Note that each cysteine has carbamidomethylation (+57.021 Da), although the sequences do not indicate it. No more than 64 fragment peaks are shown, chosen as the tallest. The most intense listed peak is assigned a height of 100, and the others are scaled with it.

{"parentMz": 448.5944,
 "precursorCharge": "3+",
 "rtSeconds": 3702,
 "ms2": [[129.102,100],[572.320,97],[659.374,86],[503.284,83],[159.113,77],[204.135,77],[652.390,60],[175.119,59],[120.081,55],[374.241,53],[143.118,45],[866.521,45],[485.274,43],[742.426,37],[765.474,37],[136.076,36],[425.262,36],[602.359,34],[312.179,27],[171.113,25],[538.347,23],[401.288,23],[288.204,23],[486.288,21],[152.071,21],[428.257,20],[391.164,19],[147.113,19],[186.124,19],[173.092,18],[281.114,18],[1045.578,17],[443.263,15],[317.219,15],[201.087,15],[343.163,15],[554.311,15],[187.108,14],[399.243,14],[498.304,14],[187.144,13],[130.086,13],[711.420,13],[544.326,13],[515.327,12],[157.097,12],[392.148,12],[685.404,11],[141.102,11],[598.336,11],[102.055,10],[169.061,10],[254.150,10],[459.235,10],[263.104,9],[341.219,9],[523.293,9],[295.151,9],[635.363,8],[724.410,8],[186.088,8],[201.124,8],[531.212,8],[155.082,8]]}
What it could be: {"KWISGIGVEGIGK": "near certain, 99%"}
PTMs: none; Chemical formula: C62H102N16O17; Theoretical neutral mass: 1342.7609 Da; Share of listed intensity explained: 47%; Backbone bonds with an ion: 8 of 12; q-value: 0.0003; Measured neutral mass: 1342.761 Da; Order taken from the database: K1-G5
Fragment matches: y1 = 147.113 | y2 = 204.135 | y3 = 317.219 | y3(2+) = 159.113 | y4 = 374.241 | y5 = 503.284 | y7 = 659.374 | b5 = 572.320 | b6 = 685.404 | b7 = 742.426 | y1-H2O = 129.102 | y1-NH3 = 130.086 | y2-H2O = 186.124 | y2-NH3 = 187.108 | y5-H2O = 485.274 | b5-H2O = 554.311 | b7-H2O = 724.410 | a5 = 544.326 | internal-GVEG = 343.163 | Imm-E = 102.055

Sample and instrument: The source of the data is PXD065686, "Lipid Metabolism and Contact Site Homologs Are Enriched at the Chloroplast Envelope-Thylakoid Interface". Sample source (organism): Lathyrus oleraceus. Recorded for this sample: material: chloroplast membrane fraction; extract: sucrose gradient membrane fraction, in-gel tryptic digest. For digestion, trypsin was used. The spectra were recorded on Orbitrap Eclipse.